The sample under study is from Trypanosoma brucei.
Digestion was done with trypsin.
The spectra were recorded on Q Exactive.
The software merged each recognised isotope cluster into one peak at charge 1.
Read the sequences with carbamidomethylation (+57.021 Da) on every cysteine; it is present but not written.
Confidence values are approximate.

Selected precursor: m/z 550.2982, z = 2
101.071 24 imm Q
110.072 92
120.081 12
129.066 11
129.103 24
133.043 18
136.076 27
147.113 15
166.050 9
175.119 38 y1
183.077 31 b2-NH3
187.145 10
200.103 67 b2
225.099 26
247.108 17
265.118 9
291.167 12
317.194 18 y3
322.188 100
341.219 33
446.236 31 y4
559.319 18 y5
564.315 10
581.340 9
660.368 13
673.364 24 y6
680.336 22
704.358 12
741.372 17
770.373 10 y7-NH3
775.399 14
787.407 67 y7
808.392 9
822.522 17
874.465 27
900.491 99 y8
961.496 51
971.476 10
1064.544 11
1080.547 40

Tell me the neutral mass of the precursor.
The expression (m/z − 1.00728) × 2 evaluates to 1098.582 Da.

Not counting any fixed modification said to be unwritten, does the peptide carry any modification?
Negative.

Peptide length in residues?
Peptide length = 10 residues.

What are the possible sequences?
AQLNNIEAAR
Estimated confidence: near certain, 99%

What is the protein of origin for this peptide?
T-complex protein 1 subunit gamma (Tb08.28L1.90, Q57YZ8), residues 22 to 31.

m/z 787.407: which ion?
The peak at m/z 787.407 is the ion y7, which here means the last 7 residues (NNIEAAR), charge 1+.